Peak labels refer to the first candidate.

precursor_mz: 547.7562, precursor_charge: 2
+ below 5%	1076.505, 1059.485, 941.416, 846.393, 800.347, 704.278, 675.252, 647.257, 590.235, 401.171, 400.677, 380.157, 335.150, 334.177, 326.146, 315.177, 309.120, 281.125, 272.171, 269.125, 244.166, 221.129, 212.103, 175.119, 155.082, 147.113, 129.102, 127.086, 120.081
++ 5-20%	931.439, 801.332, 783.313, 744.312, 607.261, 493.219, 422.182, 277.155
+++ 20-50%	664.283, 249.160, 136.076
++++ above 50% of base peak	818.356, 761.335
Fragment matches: internal GP-CO (127.086); immonium Y (136.076); internal GP (155.082); y1 (175.119); internal GPG (212.103); a2 (249.160); internal PGN (269.125); b2 (277.155); internal GPGN (326.146); b3 (334.177); y2 (335.150); y8-H2O²⁺ (400.677); y8-NH3²⁺ (401.171); y3 (422.182); y4 (493.219); y5-NH3 (590.235); y5 (607.261); y6-NH3 (647.257); y6 (664.283); y7-NH3 (744.312); y7 (761.335); y8-H2O (800.347); y8-NH3 (801.332); y8 (818.356); y9 (931.439)
Best hit: YLGPGNASC[Carbamidomethyl]R
Confidence in the match: 99%
Monoisotopic mass: 1093.4975 Da | Mass error: +0.3 ppm | Intensity explained: 90% | Backbone bonds with an ion: 9 of 9 | Source protein: Phospholipase A2-like domain-containing protein (g.30743, A0A1B6FSI9) | Position in protein: 88-97 | Precursor neutral mass: 1093.498 Da | Order not fixed by the main ion series: none

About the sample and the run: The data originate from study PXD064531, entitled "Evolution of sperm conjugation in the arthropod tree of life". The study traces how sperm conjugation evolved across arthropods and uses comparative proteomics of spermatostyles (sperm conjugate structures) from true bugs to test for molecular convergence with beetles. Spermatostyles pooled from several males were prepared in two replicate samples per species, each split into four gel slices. Conditions of this sample: organism: Cuerna striata; material: spermatostyles (pooled from several males); extract: SDS-PAGE gel slice, in-gel tryptic digest; fraction: gel slice 3. Digest: trypsin. Measurements were performed with Orbitrap Fusion Lumos as the instrument.